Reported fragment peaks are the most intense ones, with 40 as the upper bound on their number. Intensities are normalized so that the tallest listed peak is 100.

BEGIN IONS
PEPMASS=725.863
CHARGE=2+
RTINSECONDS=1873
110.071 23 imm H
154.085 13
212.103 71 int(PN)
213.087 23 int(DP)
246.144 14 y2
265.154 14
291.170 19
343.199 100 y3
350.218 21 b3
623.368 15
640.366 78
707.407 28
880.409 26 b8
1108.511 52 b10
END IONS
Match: LVHTGQEDIDPNL (probable, 85%)
Matched intensity: 66%
Bond coverage: 4 of 12
From protein: adenosine deaminase (AFUA_3G15090, Q4WZ26)
Position in protein: 288-300
Measured neutral mass: 1449.711 Da
Order not shown by the fragments: L1-H3, T4-D8, I9-D10, N12-L13

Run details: Enzyme: trypsin. Data were collected on Q Exactive.